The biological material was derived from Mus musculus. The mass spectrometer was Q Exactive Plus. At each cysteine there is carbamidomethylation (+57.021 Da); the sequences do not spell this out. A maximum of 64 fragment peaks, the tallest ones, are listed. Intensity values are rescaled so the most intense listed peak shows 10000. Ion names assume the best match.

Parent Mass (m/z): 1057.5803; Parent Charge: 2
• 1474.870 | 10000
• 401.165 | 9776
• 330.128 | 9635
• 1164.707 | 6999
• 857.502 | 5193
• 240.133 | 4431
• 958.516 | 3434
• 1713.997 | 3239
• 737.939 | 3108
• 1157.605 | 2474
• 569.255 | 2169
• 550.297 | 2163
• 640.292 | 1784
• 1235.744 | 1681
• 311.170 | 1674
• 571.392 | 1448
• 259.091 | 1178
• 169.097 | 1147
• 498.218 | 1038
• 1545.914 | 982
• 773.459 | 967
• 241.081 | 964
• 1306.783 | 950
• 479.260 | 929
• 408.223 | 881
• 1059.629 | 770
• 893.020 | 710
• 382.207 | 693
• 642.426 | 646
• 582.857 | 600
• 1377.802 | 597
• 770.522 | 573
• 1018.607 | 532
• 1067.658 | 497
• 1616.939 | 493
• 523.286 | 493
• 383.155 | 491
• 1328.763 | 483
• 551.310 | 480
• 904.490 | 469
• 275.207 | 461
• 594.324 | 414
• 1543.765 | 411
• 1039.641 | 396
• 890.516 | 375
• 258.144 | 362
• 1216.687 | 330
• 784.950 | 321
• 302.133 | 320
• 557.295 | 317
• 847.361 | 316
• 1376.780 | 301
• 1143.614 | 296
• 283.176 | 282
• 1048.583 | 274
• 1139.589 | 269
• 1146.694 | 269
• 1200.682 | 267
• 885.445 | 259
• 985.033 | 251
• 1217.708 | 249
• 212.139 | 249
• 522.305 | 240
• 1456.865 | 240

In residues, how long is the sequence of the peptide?
A total of 22 residues.

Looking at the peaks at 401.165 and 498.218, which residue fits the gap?
The two peaks differ by 97.053; this matches proline (P), residue mass 97.053.

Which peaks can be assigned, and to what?
y15	1474.870
b4	401.165
b3	330.128
y11	1164.707
y18++	857.502
AAP internal	240.133
y18	1713.997
y15++	737.939
b6	569.255
b7	640.292
y12	1235.744
AAPA internal	311.170
y5	571.392
b2	259.091
AP internal	169.097
b5	498.218
y16	1545.914
y16++	773.459
b2-H2O	241.081
y13	1306.783
PAAPAA internal	479.260
PAAPA internal	408.223
y19++	893.020
y6	642.426
y11++	582.857
y7	770.522
y10	1067.658
y17	1616.939
PPAEK internal	523.286
b4-H2O	383.155
y2	275.207
PPAEKA internal	594.324
b17	1543.765
EK internal	258.144
a3	302.133
p-H2O++	1048.583
y11-H2O	1146.694
y15-H2O	1456.865

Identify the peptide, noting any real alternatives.
[+42.0106]-SEAAPAAPAAAPPAEKAPAKKK [99%]

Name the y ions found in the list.
y2, y5, y6, y7, y10, y11, y12, y13, y15, y16, y17, y18 and y19.

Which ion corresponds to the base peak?
The peak at m/z 1474.870 is assigned to y15, which represents the last 15 residues (PAAAPPAEKAPAKKK), charge 1+.